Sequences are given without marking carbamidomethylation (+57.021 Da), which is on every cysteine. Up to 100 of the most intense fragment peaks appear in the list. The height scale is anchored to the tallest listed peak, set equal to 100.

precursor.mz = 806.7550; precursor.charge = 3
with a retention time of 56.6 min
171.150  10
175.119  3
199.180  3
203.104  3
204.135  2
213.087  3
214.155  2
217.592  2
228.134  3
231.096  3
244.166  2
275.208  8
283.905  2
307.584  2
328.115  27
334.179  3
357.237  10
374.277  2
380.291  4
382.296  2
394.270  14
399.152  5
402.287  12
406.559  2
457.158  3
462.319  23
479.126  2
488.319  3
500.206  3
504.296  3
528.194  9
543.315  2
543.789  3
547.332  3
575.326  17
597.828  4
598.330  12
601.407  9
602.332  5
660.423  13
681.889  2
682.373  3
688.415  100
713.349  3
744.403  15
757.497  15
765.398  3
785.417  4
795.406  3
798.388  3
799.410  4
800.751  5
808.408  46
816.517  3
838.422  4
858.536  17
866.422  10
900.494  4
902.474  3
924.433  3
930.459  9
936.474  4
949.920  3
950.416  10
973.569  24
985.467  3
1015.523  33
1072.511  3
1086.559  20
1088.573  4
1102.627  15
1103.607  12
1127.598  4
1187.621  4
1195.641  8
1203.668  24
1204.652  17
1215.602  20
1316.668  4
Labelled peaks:
ion	m/z
internal ET-CO	203.10
internal PD	213.09
internal LN	228.13
internal ET	231.10
y2	275.21
internal PDD	328.12
y3	374.28
internal PDDA	399.15
y4	488.32
b4	504.30
internal PDDAE	528.19
b10(2+)	543.79
a5	547.33
b5	575.33
y5	601.41
y11(2+)	602.33
a6	660.42
b6	688.42
y7	757.50
prec-H2O(3+)	800.75
y15-H2O(2+)	808.41
y8	858.54
b8	900.49
y9	973.57
b9	1015.52
b10	1086.56
y10	1102.63
y11	1203.67
b11	1215.60
b12	1316.67
Best match: RVTFALPDDAETEDTGVLNVKK [very strong]
Molecular formula: C105H172N28O37
Calculated mass: 2417.2438 Da
Mass error: -0.3 ppm
Matched intensity: 62%
Cleavages seen: 15 of 21
Source protein: U3 small nucleolar ribonucleoprotein protein MPP10 (MPHOSPH10, O00566)
Protein positions: 330-351
Taxon: Homo sapiens
Order not fixed by the main ion series: R1-F4, P7-D8, G16-V17

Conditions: The sample was sourced from Homo sapiens. Experimental condition: strain: U2OS; treatment: hydroxyurea; time: 2 h; extract: His10-SUMO-2 conjugate purification (denaturing). Digested with trypsin. Fragmentation was carried out by HCD.